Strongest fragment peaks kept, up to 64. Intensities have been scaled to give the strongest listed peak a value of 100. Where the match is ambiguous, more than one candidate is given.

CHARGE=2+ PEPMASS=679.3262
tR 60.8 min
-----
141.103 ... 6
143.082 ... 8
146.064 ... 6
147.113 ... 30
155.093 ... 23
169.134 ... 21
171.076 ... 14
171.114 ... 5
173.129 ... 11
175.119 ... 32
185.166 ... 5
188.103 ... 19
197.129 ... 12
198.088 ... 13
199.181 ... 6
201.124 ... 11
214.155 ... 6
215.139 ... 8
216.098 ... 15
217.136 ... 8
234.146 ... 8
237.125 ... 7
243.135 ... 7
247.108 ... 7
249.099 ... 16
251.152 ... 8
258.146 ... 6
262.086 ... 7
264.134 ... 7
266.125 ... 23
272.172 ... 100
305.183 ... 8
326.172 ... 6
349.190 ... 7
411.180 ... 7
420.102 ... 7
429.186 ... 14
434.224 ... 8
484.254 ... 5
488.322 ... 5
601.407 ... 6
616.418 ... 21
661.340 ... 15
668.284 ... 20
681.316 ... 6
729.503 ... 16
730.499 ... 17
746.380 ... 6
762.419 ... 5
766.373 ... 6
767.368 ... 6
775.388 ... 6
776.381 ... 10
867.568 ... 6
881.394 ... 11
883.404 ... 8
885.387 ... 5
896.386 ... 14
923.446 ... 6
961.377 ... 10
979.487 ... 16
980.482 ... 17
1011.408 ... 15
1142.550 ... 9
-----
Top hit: NTYGFNNIEASK, firm
Elemental formula: C59H88N16O21 | Calculated mass: 1356.6310 Da | Error: +5.0 ppm
Fragment ions: y1 +K = 147.113; y2 +S = 234.146; y3 +A = 305.183; y4 +E = 434.224; y7 +NNI = 775.388; y9 +GF = 979.487; y10 +Y = 1142.550; b2 +NT = 216.098; b2-H2O = 198.088; a2 = 188.103; y9 isotope = 980.482

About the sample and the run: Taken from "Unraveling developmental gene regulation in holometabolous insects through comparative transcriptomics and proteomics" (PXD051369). Sampled organism(s): Bombyx mori. The sample: material: whole animal; time: egg, freshly laid (white); stage: egg. Cleaved with trypsin. Spectra were acquired by HCD fragmentation; the instrument was Orbitrap Exploris 480.